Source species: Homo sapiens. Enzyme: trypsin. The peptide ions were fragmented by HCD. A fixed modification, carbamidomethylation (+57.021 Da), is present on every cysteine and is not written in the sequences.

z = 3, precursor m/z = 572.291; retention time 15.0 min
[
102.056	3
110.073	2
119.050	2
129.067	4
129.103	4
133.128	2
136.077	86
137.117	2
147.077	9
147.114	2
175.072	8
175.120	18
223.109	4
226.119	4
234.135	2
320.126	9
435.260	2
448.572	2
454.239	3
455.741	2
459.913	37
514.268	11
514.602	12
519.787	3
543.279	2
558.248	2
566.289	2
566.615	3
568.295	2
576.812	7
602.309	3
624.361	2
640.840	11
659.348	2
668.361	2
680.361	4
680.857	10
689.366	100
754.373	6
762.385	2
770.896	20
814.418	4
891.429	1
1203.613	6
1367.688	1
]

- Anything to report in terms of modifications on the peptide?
  The answer is no.

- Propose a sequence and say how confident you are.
  SSYPQNKRPVHMDR 0.99

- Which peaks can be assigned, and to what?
  110.073 = Imm-H; 136.077 = Imm-Y; 147.077 = a2; 175.072 = b2; 175.120 = y1; 226.119 = internal-PQ; 320.126 = b3-18; 455.741 = y7^2; 459.913 = y11^3; 514.268 = y12^3; 514.602 = y12^3 isotope; 519.787 = y8^2; 543.279 = y13^3; 558.248 = y4; 566.289 = parent-18^3; 566.615 = parent-17^3; 568.295 = y9-17^2; 576.812 = y9^2; 624.361 = internal-PQNKR; 640.840 = y10^2; 680.361 = y11-18^2; 680.857 = y11-17^2; 689.366 = y11^2; 754.373 = y6; 762.385 = y12-17^2; 770.896 = y12^2; 814.418 = y13^2